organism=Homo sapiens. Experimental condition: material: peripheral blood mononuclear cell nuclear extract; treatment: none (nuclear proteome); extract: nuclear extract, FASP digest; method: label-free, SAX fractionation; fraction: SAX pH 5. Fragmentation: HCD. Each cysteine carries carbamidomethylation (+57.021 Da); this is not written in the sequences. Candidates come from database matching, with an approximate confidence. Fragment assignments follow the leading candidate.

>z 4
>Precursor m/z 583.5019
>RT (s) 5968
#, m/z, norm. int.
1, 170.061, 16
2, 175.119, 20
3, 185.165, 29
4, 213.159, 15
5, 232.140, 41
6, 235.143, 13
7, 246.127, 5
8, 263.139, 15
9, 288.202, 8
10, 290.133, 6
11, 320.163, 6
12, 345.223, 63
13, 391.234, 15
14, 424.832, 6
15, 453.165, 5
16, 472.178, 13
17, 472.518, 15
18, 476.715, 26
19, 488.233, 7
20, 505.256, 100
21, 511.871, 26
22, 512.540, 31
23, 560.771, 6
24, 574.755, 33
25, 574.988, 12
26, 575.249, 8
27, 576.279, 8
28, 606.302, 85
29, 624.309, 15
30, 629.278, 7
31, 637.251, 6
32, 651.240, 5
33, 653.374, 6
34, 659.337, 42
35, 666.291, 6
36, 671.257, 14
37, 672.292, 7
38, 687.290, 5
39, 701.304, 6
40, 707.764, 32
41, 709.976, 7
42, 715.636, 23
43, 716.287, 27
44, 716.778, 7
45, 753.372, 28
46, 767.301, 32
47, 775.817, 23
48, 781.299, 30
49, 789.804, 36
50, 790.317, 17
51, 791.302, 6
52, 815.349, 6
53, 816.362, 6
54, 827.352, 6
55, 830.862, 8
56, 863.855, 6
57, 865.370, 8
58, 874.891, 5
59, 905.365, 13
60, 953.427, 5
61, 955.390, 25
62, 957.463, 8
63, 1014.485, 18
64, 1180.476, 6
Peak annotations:
  175.119 y1
  232.140 y2
  345.223 y3
  505.256 y4
  606.302 y5
  753.372 y6
  957.463 y8
  1014.485 y9
  576.279 y10^2
  830.862 y14^2
  715.636 y18^3
  671.257 b5
  716.287 b12^2
  789.804 b13^2
  488.233 y4-NH3
  865.370 y15-H2O^2
  790.317 b6-H2O
  453.165 b7-H2O^2
  707.764 b12-NH3^2
  781.299 b13-NH3^2
  905.365 b15-NH3^2
  290.133 a2
Best match: WMEHSHDQEHGGFFTCLGR 0.99
Matched intensity: 52%
From protein: N-acylglucosamine 2-epimerase (RENBP, P51606)
Residues: 36-54
Species: Homo sapiens
Measured neutral mass: 2329.978 Da